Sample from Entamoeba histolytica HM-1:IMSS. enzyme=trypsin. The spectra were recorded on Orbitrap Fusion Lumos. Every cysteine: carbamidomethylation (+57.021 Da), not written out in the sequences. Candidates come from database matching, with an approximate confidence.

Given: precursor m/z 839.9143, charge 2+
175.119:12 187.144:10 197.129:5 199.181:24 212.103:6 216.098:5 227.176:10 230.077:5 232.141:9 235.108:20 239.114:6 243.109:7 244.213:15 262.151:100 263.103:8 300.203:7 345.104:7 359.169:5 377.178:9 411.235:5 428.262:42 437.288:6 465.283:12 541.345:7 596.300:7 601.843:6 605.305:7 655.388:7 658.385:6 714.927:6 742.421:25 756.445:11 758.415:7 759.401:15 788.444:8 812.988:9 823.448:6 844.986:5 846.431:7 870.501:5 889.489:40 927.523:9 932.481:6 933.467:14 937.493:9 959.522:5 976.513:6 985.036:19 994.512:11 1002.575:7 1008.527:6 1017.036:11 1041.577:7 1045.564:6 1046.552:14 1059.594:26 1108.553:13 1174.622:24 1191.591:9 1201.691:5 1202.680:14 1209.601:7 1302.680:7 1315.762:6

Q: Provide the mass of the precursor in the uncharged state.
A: It comes to 1677.814 Da, via (m/z − 1.00728) × 2.

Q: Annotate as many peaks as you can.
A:
175.119 → y1
232.141 → y2
235.108 → a2
263.103 → b2
411.235 → y4-NH3
428.262 → y4
541.345 → y5
655.388 → y6
742.421 → y7
889.489 → y8
1002.575 → y9
1041.577 → y10-H2O
1059.594 → y10
1174.622 → y11
1302.680 → y12

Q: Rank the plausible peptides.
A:
1. DFNQDGLFSNLPVGR (0.99)